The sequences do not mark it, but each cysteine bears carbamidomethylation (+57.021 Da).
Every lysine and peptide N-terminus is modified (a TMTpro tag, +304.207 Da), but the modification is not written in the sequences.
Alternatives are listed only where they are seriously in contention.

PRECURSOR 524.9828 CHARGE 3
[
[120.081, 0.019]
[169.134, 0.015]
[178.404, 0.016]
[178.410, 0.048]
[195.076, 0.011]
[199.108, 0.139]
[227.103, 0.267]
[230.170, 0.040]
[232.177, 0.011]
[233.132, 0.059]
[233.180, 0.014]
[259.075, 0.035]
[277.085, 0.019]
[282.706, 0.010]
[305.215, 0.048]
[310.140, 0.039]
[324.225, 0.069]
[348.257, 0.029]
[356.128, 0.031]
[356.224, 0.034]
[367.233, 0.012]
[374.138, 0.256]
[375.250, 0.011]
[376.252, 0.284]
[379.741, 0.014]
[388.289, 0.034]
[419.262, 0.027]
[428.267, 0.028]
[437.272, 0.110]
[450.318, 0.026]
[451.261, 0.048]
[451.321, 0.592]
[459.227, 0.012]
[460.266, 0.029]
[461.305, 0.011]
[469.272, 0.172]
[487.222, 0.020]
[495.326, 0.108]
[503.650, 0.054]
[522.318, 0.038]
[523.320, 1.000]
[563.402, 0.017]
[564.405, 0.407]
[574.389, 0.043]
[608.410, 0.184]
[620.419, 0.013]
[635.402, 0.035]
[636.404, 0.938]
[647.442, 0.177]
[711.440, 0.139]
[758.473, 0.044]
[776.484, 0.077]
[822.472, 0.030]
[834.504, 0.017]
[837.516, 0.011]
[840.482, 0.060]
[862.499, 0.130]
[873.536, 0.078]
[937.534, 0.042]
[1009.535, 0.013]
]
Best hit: AFIPEM(ox)LK
Assignment confidence: 99%
Modifications: oxidation on M6; Elemental formula: C61[13C]14H123N11[15N]4O18S; Mass error: +1.5 ppm; Explained intensity: 89%; Bond coverage: 7 of 7; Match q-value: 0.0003; From protein: Nuclear respiratory factor 1 (NRF1, Q16656); Location: 207-214; Species: Homo sapiens; Residues whose order the peaks leave open: none
Peak annotations:
120.081 immonium F
199.108 internal PE-CO
227.103 internal PE
259.075 internal EM(ox)-H2O
277.085 internal EM(ox)
282.706 y2 2+
305.215 tag ion
324.225 y3-CH4SO 2+
348.257 a1
356.128 internal PEM(ox)-H2O
356.224 y3 2+
374.138 internal PEM(ox)
376.252 b1
437.272 y5-CH4SO 2+
451.321 y1
460.266 y5-H2O 2+
469.272 y5 2+
487.222 internal IPEM(ox)
495.326 a2
503.650 precursor-CH4SO 3+
523.320 b2
564.405 y2
608.410 a3
636.404 b3
647.442 y3-CH4SO
711.440 y3
776.484 y4-CH4SO
822.472 y4-H2O
834.504 a5
840.482 y4
862.499 b5
873.536 y5-CH4SO
937.534 y5
1009.535 b6

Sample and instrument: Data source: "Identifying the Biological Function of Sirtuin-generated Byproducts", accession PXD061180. The specimen is from Homo sapiens. Recorded for this sample: strain: HCT116; material: cell lysate; extract: soluble fraction after 48-58 °C heat gradient; multiplexed treatments: water control, O-acetyl-ADP-ribose, ADP-ribose, nicotinamide, NAD, AMP (1 mM each). The protein sample was treated with trypsin for digestion. These are HCD spectra acquired on Orbitrap Fusion Lumos.